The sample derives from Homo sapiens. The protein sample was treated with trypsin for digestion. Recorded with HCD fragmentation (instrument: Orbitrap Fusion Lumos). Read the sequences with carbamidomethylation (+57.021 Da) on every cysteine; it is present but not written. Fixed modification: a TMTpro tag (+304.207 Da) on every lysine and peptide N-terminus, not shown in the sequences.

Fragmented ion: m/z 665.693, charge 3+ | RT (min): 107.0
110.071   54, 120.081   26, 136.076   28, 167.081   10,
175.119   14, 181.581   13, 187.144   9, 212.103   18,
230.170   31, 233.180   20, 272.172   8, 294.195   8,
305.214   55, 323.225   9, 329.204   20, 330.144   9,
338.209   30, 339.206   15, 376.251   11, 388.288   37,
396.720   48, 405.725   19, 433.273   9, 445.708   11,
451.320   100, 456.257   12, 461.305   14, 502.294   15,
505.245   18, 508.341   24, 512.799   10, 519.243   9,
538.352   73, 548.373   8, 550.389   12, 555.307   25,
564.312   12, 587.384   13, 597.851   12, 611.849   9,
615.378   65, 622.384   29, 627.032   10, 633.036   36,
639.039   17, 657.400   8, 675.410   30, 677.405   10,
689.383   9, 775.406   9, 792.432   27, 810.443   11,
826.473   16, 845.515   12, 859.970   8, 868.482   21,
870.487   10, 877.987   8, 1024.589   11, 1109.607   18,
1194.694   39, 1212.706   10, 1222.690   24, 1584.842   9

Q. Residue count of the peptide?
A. Number of residues: 11.

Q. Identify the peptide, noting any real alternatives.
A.
1. RFS[Phospho]DFLGLHSK - 99%

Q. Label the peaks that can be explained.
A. 451.320 is y1, 538.352 is y2, 675.410 is y3, 338.209 is y3 2+, 845.515 is y5, 445.708 is b4 2+, 519.243 is b5 2+, 657.400 is y3-H2O, 329.204 is y3-H2O 2+, 677.405 is b3-H3PO4, 339.206 is b3-H3PO4 2+, 792.432 is b4-H3PO4, 396.720 is b4-H3PO4 2+, 1109.607 is b7-H3PO4, 555.307 is b7-H3PO4 2+, 1222.690 is b8-H3PO4, 611.849 is b8-H3PO4 2+, 633.036 is p-H3PO4 3+, 110.071 is Imm-H, 120.081 is Imm-F, 305.214 is cleaved tag

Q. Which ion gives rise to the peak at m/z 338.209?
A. Peak m/z 338.209 -> y3 2+: the last 3 residues (HSK), charge 2+.